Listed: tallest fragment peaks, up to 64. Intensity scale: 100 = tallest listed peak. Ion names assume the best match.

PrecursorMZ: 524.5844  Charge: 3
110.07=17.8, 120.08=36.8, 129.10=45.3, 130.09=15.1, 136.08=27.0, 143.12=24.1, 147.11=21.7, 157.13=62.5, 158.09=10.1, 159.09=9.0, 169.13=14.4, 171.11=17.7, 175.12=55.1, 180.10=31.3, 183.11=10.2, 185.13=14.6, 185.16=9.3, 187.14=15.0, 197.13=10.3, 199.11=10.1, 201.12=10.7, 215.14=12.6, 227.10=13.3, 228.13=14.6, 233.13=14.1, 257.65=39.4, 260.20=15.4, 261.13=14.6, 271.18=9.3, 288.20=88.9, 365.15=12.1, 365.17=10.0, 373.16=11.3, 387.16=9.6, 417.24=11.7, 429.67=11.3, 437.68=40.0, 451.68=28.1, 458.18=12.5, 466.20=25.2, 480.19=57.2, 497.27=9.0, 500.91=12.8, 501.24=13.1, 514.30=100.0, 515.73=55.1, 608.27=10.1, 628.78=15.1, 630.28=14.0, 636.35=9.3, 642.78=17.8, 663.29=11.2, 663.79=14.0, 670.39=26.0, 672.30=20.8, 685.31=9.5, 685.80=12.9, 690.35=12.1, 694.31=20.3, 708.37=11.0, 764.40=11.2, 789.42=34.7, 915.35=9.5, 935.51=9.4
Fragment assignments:
136.08: immonium Y
157.13: a2
158.09: y1-NH3
175.12: y1
185.13: b2
257.65: y4^2+
271.18: y2-NH3
288.20: y2
417.24: y3
497.27: y4-NH3
500.91: y13^3+
501.24: y13^3+ M+1
514.30: y4
630.28: y11^2+
670.39: y6
685.31: y12-H2O^2+
685.80: y12-NH3^2+
694.31: y12^2+
Suggested sequence: ALQYSATEGVPELR with a calcium ion in place of two protons (+37.947 Da); the site is not settled
ID confidence: 90%
Protein match: Aminotransferase, class I (COPRO5265_0556, B5Y814)
Species: Coprothermobacter proteolyticus

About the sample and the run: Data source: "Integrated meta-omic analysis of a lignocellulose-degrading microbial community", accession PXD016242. Sample details: organism: SEM1b microbial consortium (Ruminiclostridium thermocellum, Coprothermobacter proteolyticus, Methanothermobacter thermautotrophicus and others); material: cells from culture; medium: spruce cellulose medium; time: 13 h. Protease used: trypsin. Acquired on Q Exactive with HCD.